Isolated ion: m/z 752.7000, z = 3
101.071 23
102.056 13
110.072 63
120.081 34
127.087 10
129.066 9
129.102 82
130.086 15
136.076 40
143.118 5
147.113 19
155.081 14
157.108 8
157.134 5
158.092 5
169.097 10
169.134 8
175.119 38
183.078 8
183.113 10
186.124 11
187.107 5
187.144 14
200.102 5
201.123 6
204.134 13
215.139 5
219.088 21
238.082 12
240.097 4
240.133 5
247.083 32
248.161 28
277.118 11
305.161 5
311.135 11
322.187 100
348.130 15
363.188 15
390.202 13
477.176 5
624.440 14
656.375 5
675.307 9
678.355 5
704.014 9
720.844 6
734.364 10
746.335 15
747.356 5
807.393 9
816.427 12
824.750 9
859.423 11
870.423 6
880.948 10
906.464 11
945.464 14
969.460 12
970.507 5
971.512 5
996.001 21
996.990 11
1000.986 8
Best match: QHTEEAIRQQEVEQLDFR (confidence 90%)
PTMs: none; Formula: C95H150N30O34; Calculated monoisotopic mass: 2255.0931 Da; Explained intensity: 39%; Bonds covered: 9 of 17; Protein match: Myosin light chain kinase, smooth muscle (MYLK, Q15746); Species: Homo sapiens; Order not shown by the fragments: Q1-H2, A6-E11, Q14-D16
Peak assignments: 101.071 is a1 | 102.056 is imm. E | 110.072 is imm. H | 120.081 is imm. F | 157.108 is y1-H2O | 158.092 is y1-NH3 | 175.119 is y1 | 240.097 is b4-NH3++ | 305.161 is y2-NH3 | 322.187 is y2 | 678.355 is y5 | 807.393 is y6 | 816.427 is y13++ | 880.948 is y14++ | 906.464 is y7 | 945.464 is y15++ | 996.001 is y16++

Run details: The sample was taken from Homo sapiens. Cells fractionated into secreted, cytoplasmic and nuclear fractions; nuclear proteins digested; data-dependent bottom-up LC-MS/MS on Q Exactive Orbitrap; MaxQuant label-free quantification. Experimental condition: material: primary fibroblasts; treatment: untreated control; extract: nuclear protein fraction; method: LC-MS/MS Q Exactive, data-dependent, label-free. The enzyme used for digestion was trypsin. The data were collected using HCD fragmentation.